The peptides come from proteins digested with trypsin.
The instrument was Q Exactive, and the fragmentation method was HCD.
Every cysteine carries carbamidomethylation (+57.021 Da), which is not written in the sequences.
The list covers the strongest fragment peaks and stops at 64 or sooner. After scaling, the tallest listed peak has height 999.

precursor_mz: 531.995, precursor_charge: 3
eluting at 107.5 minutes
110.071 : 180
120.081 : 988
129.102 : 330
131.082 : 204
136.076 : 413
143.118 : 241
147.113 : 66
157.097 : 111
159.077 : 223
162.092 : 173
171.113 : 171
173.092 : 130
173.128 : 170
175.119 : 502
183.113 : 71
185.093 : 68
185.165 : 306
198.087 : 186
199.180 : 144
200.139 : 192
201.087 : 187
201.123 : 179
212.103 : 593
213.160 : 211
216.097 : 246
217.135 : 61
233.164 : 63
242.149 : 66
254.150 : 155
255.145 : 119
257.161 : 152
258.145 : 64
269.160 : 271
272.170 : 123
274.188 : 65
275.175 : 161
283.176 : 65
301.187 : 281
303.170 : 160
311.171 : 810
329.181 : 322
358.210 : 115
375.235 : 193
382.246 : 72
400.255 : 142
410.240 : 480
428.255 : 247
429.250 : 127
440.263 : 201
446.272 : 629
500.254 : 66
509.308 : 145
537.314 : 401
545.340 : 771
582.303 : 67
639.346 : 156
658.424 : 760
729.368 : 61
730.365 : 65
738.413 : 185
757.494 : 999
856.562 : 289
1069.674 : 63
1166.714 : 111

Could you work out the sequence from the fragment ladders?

The precursor ion at m/z 531.995 carries charge 3+, so its neutral mass is 1592.963 Da.

y series, C-terminal end first, starting from the mass of water plus a proton (19.018):
y1 175.119: +156.101 = R
y2 274.188: +99.069 = V
y3 375.235: +101.047 = T
y4 446.272: +71.037 = A
y5 545.340: +99.068 = V
y6 658.424: +113.084 = L/I
y7 757.494: +99.070 = V
y8 856.562: +99.068 = V
y10 1069.674: +213.112 = possibly G + R, or N + V (order not shown)
Remaining mass between the last y ion and MH+: 524.30 = a gap of unknown composition

The b-ion series, read from the N-terminus, with a start of 1.007 (one proton):
b2 159.077: +158.070 = possibly A + S, or G + T (order not shown)
b3 216.097: +57.020 = G
b4 329.181: +113.084 = L/I
b5 428.255: +99.074 = V
b7 639.346: +211.091 = possibly N + P (order not shown)
b8 738.413: +99.067 = V

b 428.255 plus y 1069.674 differs from the neutral mass plus two protons by 97.05 = P
b 639.346 plus y 1069.674 differs from the neutral mass plus two protons by 114.04 = N

Sequence with mass gaps: (158.070 Da)GLVPNVVVLVATVR. Leu and Ile weigh the same, so both are written L.

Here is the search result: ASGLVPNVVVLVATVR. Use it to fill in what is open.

158.070 = AS (calculated 158.069)
The whole peptide comes to 1592.961 Da, against 1592.963 measured.

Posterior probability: 0.99
Marked peaks: 175.119 y1+, 274.188 y2+, 375.235 y3+, 446.272 y4+, 545.340 y5+, 658.424 y6+, 757.494 y7+, 856.562 y8+, 1069.674 y10+, 159.077 b2+, 216.097 b3+, 329.181 b4+, 428.255 b5+, 639.346 b7+, 738.413 b8+, 257.161 y2-NH3+, 358.210 y3-NH3+, 429.250 y4-NH3+, 198.087 b3-H2O+, 311.171 b4-H2O+, 410.240 b5-H2O+, 131.082 a2+, 301.187 a4+, 400.255 a5+, 143.118 GL-CO internal, 171.113 GL internal, 173.092 AT internal, 173.128 TV-CO internal, 183.113 TV-H2O internal, 185.165 LV-CO internal, 201.123 TV internal, 212.103 PN internal, 213.160 LV internal, 258.145 SGL internal, 509.308 PNVVV internal